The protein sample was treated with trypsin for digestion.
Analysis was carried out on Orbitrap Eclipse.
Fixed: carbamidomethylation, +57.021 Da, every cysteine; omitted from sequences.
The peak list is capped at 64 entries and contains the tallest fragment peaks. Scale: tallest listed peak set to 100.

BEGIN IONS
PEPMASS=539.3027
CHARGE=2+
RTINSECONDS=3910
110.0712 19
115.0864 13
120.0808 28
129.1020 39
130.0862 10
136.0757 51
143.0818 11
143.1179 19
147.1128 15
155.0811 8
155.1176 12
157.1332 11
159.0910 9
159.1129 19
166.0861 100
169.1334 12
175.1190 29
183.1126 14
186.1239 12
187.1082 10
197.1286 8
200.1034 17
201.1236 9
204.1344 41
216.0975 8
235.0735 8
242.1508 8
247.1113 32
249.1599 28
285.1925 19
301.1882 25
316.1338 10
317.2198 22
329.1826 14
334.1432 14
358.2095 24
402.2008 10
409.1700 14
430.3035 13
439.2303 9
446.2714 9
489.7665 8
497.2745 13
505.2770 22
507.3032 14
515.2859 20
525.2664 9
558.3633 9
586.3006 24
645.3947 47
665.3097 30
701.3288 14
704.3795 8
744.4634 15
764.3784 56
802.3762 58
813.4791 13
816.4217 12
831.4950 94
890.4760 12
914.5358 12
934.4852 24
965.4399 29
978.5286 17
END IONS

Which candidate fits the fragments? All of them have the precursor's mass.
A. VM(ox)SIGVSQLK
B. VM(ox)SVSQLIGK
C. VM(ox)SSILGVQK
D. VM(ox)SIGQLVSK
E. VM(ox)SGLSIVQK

The answer is B.

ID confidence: 99%
Marked peaks: 831.4950 [y8], 645.3947 [y6], 204.1344 [y2], 129.1020 [y1-H2O], 247.1113 [b2], 317.2198 [y3], 978.5286 [y9], 744.4634 [y7], 147.1128 [y1], 329.1826 [internal SQL], 507.3032 [precursor-CH4SO^2], 183.1126 [b2-CH4SO], 334.1432 [b3], 813.4791 [y8-H2O], 430.3035 [y4], 186.1239 [y2-H2O], 914.5358 [y9-CH4SO], 130.0862 [y1-NH3], 316.1338 [b3-H2O], 402.2008 [internal SVSQ], 187.1082 [y2-NH3], 558.3633 [y5], 489.7665 [y9^2]
Another precursor seems to contribute: IYTDFTYR/2 at m/z 539.76, with 175.1190 [y1], 439.2303 [y3], 586.3006 [y4], 701.3288 [y5], 802.3762 [y6], 965.4399 [y7]